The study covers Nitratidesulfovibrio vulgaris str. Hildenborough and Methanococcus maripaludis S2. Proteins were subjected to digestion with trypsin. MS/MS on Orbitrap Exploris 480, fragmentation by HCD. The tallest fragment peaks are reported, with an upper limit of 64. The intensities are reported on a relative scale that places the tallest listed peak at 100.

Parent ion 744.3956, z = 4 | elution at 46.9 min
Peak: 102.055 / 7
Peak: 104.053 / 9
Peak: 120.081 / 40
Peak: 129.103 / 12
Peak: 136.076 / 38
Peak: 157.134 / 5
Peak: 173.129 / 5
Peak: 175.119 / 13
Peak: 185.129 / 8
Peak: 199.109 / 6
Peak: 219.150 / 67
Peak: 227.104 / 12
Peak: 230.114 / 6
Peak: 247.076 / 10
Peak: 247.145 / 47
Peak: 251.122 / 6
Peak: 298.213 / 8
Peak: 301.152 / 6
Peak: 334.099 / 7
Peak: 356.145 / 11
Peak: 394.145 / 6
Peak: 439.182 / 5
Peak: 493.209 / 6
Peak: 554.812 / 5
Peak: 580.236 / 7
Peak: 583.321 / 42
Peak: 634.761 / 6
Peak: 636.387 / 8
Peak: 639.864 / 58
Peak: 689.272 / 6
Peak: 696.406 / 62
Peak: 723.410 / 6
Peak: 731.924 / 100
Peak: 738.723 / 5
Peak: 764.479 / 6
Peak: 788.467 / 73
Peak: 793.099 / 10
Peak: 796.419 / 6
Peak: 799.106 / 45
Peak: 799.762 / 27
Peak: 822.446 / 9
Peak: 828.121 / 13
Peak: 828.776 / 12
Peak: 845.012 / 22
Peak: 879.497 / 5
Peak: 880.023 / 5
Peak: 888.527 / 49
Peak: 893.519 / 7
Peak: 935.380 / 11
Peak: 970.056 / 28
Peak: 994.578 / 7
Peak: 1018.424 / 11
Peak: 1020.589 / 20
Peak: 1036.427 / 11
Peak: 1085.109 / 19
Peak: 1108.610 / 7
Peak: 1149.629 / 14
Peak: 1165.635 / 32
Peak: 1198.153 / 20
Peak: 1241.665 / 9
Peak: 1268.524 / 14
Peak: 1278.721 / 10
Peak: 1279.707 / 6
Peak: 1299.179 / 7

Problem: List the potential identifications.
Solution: VFMDSPEETYSLLALIGNTEKYAVKR
Probability: 90%

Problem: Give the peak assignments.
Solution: 175.119 -> y1, 636.387 -> y5, 764.479 -> y6, 893.519 -> y7, 994.578 -> y8, 1108.610 -> y9, 554.812 -> y9++, 1165.635 -> y10, 583.321 -> y10++, 1278.721 -> y11, 639.864 -> y11++, 696.406 -> y12++, 731.924 -> y13++, 788.467 -> y14++, 845.012 -> y15++, 888.527 -> y16++, 970.056 -> y17++, 1020.589 -> y18++, 1085.109 -> y19++, 1149.629 -> y20++, 1198.153 -> y21++, 799.106 -> y21+++, 1241.665 -> y22++, 828.121 -> y22+++, 1299.179 -> y23++, 247.145 -> b2, 493.209 -> b4, 580.236 -> b5, 935.380 -> b8, 1036.427 -> b9, 723.410 -> y13-NH3++, 880.023 -> y16-NH3++, 1018.424 -> b9-H2O, 1268.524 -> b11-H2O, 219.150 -> a2, 157.134 -> LA-CO internal, 185.129 -> LA internal, 199.109 -> PE-CO internal, 227.104 -> PE internal, 247.076 -> MD internal, 298.213 -> LLA internal, 356.145 -> PEE internal, 394.145 -> FMD internal, 102.055 -> immonium E, 104.053 -> immonium M, 120.081 -> immonium F, 136.076 -> immonium Y

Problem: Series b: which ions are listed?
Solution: b2, b4, b5, b8 and b9.

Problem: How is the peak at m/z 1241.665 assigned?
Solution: m/z 1241.665 is due to y22++, that is, the last 22 residues (SPEETYSLLALIGNTEKYAVKR), charge 2+.